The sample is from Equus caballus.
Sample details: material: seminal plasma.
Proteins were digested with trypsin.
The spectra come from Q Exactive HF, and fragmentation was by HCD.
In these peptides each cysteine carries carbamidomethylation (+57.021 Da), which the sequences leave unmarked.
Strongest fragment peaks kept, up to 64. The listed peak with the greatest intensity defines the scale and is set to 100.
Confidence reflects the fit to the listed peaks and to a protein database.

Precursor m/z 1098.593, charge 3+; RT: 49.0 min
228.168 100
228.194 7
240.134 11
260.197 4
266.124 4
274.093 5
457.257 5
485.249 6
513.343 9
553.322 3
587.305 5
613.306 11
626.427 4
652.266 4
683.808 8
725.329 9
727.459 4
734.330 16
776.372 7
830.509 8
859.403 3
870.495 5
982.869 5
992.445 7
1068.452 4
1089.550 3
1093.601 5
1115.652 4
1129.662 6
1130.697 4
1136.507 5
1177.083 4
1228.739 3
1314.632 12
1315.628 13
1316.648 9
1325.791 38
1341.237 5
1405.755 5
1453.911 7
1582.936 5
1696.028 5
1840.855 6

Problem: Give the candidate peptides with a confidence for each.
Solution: ALYHQYTDGSFTTILEKPVWLGFLGPVIK
P(correct): 99%

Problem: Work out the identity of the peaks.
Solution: 260.197: y2, 513.343: y5, 626.427: y6, 830.509: y8, 1129.662: y10, 1228.739: y11, 1325.791: y12, 1453.911: y13, 727.459: y13^2, 1582.936: y14, 1696.028: y15, 1341.237: y24^2, 982.869: y26^3, 485.249: b4, 613.306: b5, 776.372: b6, 992.445: b8, 1136.507: b10, 1840.855: b16, 859.403: b7-18, 683.808: b12-18^2, 734.330: b13-18^2, 457.257: a4, 266.124: HQ internal